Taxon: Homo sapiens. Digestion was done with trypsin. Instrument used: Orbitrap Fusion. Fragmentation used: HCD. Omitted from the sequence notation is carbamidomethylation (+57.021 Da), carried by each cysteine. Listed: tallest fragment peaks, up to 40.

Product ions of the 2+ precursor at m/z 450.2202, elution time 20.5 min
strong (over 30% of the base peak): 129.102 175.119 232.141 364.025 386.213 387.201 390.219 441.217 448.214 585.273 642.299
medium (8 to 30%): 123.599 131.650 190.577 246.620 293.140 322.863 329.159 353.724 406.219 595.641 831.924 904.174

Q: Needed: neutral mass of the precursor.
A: 898.426 Da, found by subtracting 1.00728 from the m/z and multiplying the difference by 2.

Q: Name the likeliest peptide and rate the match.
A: EKGHSEGR
Chance of being right: 99%
Alternative assignments: nothing close

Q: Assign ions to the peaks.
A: y1 at 175.119 | y2 at 232.141 | y5^2 at 293.140 | precursor-H2O^2 at 441.217 | y4 at 448.214 | y5 at 585.273 | y6 at 642.299

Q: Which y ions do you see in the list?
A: y1, y2, y4, y5 and y6.

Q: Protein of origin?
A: BRCA1-A complex subunit RAP80 (UIMC1, Q96RL1), residues 617 to 624.

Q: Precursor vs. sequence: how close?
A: The expected m/z is 450.2201, making the error +0.2 ppm.